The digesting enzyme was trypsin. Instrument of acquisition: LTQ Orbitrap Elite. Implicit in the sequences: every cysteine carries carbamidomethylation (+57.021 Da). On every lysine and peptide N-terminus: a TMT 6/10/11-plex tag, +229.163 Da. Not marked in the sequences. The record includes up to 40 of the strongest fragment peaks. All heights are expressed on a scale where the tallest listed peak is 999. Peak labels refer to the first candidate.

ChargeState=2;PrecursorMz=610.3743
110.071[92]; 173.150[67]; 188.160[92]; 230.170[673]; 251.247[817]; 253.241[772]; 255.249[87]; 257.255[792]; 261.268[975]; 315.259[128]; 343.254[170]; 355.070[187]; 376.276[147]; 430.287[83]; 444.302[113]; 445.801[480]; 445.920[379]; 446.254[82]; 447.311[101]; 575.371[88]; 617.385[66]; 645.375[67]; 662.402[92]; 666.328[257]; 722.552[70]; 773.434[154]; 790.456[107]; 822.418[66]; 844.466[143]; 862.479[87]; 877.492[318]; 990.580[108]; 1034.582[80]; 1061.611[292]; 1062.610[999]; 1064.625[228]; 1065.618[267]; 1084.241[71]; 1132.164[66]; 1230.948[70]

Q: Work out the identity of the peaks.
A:
- y1, 376.28
- y2, 447.31
- y3, 575.37
- y5, 790.46
- y6, 877.49
- b1, 343.25
- b2, 430.29
- b4, 645.38
- b5, 773.43
- b6, 844.47
- a1, 315.26
- a4, 617.39
- intact tag, 230.17

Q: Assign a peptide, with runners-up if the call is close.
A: LSSQQAK (highly likely, 95%)

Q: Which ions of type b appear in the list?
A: b1, b2, b4, b5 and b6.

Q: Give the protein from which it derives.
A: Nesprin-1 (MGAL_10B088968, A0A8B6F2T3), residues 454 to 460.